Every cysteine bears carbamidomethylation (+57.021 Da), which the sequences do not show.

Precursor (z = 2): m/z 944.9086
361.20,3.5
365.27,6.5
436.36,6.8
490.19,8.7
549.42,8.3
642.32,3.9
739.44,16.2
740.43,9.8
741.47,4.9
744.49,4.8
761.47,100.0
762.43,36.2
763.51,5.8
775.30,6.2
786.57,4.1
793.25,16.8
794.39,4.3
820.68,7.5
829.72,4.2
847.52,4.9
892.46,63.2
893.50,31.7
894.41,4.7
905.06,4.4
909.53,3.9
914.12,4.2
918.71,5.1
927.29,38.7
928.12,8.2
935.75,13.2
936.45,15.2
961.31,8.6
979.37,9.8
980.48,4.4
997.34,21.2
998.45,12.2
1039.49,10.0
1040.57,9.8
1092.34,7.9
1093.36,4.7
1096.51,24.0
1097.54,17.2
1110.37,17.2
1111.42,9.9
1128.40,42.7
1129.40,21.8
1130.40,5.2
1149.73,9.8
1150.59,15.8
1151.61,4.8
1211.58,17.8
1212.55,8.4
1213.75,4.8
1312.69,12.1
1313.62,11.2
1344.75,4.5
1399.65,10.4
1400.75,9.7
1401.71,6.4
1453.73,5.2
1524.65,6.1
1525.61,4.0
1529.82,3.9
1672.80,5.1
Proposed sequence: CAEESTDGFMPDLAFAK
Estimated confidence: 99%
Molecular formula: C81H121N19O29S2 | Error: +0.4 ppm | Backbone bonds with an ion: 11 of 16 | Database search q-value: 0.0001 | Measured neutral mass: 1887.803 Da | Residues whose order the peaks leave open: C1-E3, P11-D12, F15-K17
Annotation: 365.27 (y3) | 436.36 (y4) | 549.42 (y5) | 761.47 (y7) | 892.46 (y8) | 1039.49 (y9) | 1096.51 (y10) | 1211.58 (y11) | 1312.69 (y12) | 1399.65 (y13) | 361.20 (b3) | 490.19 (b4) | 793.25 (b7) | 997.34 (b9) | 1128.40 (b10) | 1453.73 (b13) | 1524.65 (b14) | 744.49 (y7-NH3) | 775.30 (b7-H2O) | 979.37 (b9-H2O) | 1110.37 (b10-H2O) | 935.75 (precursor-H2O++) | 762.43 (y7 iso1) | 794.39 (b7 iso1) | 893.50 (y8 iso1) | 980.48 (b9-H2O iso1) | 998.45 (b9 iso1) | 1097.54 (y10 iso1) | 1111.42 (b10-H2O iso1) | 1129.40 (b10 iso1) | 1212.55 (y11 iso1) | 1313.62 (y12 iso1) | 1400.75 (y13 iso1) | 1525.61 (b14 iso1)

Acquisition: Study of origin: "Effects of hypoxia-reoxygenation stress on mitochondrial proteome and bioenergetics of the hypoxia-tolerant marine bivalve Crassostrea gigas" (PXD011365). Sample: Magallana gigas. The sample: material: gill mitochondria; extract: phosphoprotein-enriched mitochondrial proteins. The proteins had been digested by trypsin. Low-resolution MS/MS; allow 0.5 m/z on fragment masses.